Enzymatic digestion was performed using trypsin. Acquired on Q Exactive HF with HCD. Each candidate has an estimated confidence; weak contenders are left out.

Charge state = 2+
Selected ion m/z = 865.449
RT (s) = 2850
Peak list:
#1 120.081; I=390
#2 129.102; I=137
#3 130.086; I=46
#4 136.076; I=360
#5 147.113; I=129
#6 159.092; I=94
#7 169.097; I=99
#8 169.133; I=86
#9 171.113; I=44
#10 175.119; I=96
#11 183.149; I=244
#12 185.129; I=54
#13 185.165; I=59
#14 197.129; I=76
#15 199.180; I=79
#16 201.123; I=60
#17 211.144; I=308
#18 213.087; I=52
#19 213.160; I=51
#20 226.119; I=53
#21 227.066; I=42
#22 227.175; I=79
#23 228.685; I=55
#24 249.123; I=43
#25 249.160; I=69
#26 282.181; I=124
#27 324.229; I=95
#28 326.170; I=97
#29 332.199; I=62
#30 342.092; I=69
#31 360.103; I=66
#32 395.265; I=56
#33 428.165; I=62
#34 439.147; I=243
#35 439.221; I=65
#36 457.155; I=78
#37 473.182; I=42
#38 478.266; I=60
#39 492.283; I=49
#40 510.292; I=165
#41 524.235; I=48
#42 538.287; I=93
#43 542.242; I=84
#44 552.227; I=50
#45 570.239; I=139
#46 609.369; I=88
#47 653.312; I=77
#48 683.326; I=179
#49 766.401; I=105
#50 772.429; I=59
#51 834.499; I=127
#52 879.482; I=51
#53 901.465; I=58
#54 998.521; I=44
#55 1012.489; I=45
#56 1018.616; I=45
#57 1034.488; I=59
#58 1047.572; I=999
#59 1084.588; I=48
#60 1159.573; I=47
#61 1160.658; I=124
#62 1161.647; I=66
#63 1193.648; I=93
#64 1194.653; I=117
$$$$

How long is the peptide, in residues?
Peptide length = 15 residues.

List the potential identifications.
EDDPLLPAILDVYEK (near certain)

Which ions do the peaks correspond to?
y_1-H2O at 129.102, y_1-NH3 at 130.086, imm. Y at 136.076, y_1 at 147.113, int. PA at 169.097, int. PL-CO at 183.149, int. AI at 185.129, int. LL-CO at 199.180, int. PL at 211.144, int. DP at 213.087, b_2-H2O at 227.066, int. LL at 227.175, int. LPA at 282.181, int. PLL at 324.229, int. DPL at 326.170, b_3-H2O at 342.092, b_3 at 360.103, int. LLPA at 395.265, b_4-H2O at 439.147, y_3 at 439.221, b_4 at 457.155, int. PAILD at 510.292, y_4 at 538.287, a_5 at 542.242, b_5-H2O at 552.227, b_5 at 570.239, y_5 at 653.312, b_6 at 683.326, y_6 at 766.401, y_7 at 879.482, y_9 at 1047.572, y_10 at 1160.658

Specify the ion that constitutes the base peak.
The annotation at m/z 1047.572 is y_9, which stands for the last 9 residues (PAILDVYEK), charge 1+.

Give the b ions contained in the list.
b3, b4, b5 and b6.

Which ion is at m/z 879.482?
The ion observed at m/z 879.482 is y_7. It represents the last 7 residues (ILDVYEK), charge 1+.

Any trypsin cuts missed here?
Zero.